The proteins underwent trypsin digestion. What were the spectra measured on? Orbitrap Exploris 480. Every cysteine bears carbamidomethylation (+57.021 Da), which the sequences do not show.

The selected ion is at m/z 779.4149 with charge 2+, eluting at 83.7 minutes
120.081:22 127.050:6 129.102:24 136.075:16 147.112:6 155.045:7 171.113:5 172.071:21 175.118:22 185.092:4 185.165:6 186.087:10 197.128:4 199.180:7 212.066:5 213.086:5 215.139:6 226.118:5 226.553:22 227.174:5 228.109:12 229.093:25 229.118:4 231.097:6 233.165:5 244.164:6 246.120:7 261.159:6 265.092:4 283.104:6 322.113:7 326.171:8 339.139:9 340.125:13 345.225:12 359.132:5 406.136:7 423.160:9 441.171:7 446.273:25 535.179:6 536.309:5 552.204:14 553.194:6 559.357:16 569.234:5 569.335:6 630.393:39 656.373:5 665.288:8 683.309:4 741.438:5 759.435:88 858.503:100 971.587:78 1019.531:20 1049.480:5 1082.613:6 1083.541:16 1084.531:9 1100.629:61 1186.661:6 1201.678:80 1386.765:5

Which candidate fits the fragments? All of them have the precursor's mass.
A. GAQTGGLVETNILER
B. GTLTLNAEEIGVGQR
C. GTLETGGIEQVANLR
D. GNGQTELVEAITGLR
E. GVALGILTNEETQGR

D.

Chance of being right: 99%
Marked peaks: 175.118: y1, 345.225: y3, 446.273: y4, 559.357: y5, 630.393: y6, 759.435: y7, 858.503: y8, 971.587: y9, 1100.629: y10, 1201.678: y11, 1386.765: y13, 172.071: b2, 229.093: b3, 1082.613: y10-H2O, 656.373: y12-H2O^2, 155.045: b2-NH3, 212.066: b3-NH3, 339.139: b4-H2O, 340.125: b4-NH3, 441.171: b5-NH3, 569.234: b6-H2O, 171.113: int GL, 186.087: int GQ, 197.128: int IT-H2O, 213.086: int TE-H2O, 215.139: int IT, 229.118: int VE, 231.097: int TE